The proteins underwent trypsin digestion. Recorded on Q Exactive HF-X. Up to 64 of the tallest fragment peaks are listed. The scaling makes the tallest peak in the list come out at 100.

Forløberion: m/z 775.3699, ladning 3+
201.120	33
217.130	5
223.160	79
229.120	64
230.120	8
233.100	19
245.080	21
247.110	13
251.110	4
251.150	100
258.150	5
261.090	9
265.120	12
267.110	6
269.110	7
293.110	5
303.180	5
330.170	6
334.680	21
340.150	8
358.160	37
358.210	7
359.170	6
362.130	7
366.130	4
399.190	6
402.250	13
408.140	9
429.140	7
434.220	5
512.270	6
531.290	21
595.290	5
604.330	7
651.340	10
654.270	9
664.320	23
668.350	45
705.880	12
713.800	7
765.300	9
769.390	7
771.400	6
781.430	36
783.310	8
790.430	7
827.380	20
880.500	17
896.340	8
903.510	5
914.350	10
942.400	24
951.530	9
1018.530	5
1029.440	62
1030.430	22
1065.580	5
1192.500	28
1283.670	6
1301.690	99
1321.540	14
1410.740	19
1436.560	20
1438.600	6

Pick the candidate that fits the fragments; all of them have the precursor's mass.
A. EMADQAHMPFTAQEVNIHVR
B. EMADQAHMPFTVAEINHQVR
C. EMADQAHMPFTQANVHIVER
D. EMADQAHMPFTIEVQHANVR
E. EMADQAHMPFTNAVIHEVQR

E, that is, EMADQAHMPFTNAVIHEVQR.

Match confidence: near certain
Peak labels: {"303.180": "y2", "402.250": "y3", "531.290": "y4", "668.350": "y5", "334.680": "y5++", "781.430": "y6", "880.500": "y7", "951.530": "y8", "1065.580": "y9", "1410.740": "y12", "705.880": "y12++", "771.400": "y13++", "261.090": "b2", "783.310": "b7", "914.350": "b8", "429.140": "b4-H2O", "765.300": "b7-H2O", "896.340": "b8-H2O", "713.800": "b13-H2O++", "233.100": "a2"}